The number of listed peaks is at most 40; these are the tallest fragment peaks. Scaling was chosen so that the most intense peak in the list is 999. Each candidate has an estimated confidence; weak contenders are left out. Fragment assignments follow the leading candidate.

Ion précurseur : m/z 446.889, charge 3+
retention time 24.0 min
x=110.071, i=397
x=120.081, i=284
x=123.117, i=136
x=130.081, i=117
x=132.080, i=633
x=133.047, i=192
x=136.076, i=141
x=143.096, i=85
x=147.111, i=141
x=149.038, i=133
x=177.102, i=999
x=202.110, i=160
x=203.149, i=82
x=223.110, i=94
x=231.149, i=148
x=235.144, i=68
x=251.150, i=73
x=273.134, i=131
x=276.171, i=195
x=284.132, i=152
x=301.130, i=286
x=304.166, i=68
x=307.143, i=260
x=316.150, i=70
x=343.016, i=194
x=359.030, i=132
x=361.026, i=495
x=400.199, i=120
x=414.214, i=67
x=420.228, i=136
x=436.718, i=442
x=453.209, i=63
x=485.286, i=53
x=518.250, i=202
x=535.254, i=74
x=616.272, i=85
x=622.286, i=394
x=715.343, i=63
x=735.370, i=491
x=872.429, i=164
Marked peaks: y1 (147.111); y2 (307.143); y3 (420.228); y4 (535.254); y5 (622.286); y6 (735.370); y7 (872.429); y7++ (436.718); y8++ (518.250); b2 (304.166); a1 (177.102); a2 (276.171); HL internal (251.150); YH-CO internal (273.134); YH internal (301.130); LSD internal (316.150); VYH internal (400.199); YHL internal (414.214); HLSD internal (453.209); imm(H) (110.071); imm(F) (120.081); imm(Y) (136.076)
Best hit: (cam)-FVYHLSDLC(cam)K [fair, 70%] or something else [speculative, 30%]
Measured neutral mass: 1337.645 Da

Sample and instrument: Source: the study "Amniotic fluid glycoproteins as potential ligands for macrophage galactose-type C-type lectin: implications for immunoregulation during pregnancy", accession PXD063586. organism=Homo sapiens. Sample details: material: amniotic fluid. The proteins underwent trypsin digestion. Which instrument? Orbitrap Exploris 480.